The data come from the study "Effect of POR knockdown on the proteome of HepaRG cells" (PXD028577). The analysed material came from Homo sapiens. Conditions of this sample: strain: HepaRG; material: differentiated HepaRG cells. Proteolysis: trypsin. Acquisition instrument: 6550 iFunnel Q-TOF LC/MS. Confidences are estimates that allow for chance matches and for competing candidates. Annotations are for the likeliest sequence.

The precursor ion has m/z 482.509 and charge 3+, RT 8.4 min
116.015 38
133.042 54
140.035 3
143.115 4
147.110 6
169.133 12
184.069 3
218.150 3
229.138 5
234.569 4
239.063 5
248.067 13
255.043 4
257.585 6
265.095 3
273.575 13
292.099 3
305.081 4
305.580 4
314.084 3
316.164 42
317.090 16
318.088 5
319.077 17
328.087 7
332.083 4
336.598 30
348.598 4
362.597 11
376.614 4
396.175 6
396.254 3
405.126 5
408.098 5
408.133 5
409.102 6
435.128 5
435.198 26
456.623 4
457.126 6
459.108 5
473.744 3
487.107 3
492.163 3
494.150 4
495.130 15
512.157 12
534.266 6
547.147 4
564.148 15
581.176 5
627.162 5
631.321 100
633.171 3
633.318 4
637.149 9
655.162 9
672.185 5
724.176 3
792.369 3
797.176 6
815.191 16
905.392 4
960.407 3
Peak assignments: 147.110 -> y1+ +K, 218.150 -> y2+ +A, 435.198 -> y4+ +GC(+57.02), 534.266 -> y5+ +V, 631.321 -> y6+ +P, 316.164 -> y6++, 396.175 -> y7++ +C(+57.02), 248.067 -> b2+ +SC(+57.02), 408.098 -> b3+ +C(+57.02), 495.130 -> b4+ +S, 655.162 -> b5+ +C(+57.02), 815.191 -> b6+ +C(+57.02), 637.149 -> b5-H2O+, 797.176 -> b6-H2O+, 627.162 -> a5+, 133.042 -> imm(C(cam))
Putative peptide: SC(+57.02)C(+57.02)SC(+57.02)C(+57.02)PVGC(+57.02)AK
Confidence in the match: very strong, 99%
Formula: C52H88N18O20S5 | Monoisotopic mass: 1444.5026 Da | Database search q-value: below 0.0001 | Stretches of unproven order: S1-C2, G9-C10